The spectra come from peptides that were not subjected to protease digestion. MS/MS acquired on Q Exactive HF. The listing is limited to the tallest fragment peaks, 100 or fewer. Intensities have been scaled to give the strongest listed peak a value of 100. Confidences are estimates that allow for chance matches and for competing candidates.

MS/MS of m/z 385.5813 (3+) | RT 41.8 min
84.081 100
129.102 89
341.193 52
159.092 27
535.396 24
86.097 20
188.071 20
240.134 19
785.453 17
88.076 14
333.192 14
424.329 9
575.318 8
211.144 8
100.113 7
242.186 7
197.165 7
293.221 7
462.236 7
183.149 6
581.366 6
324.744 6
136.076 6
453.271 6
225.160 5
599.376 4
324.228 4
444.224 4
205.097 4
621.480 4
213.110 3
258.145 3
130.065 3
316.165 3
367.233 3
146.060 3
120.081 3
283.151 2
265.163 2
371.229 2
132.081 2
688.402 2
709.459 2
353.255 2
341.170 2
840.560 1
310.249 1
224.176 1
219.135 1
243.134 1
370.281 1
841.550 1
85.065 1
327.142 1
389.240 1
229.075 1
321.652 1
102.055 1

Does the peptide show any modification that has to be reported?
No, nothing to report.

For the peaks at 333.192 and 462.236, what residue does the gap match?
Gap 129.044: glutamate (E), residue mass 129.043.

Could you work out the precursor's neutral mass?
Multiplying (m/z − 1.00728) by 3 gives a neutral mass of 1153.722 Da.

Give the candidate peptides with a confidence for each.
KLKPLLEKW, probability 99%

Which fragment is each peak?
205.097 is y1; 333.192 is y2; 462.236 is y3; 575.318 is y4; 688.402 is y5; 785.453 is y6; 242.186 is b2; 370.281 is b3; 316.165 is y2-17; 444.224 is y3-18; 224.176 is b2-18; 225.160 is b2-17; 353.255 is b3-17; 324.228 is PLL internal; 371.229 is LEK internal; 453.271 is PLLE internal; 581.366 is PLLEK internal; 84.081 is K-17 immonium; 86.097 is L/I immonium; 102.055 is E immonium; 159.092 is W immonium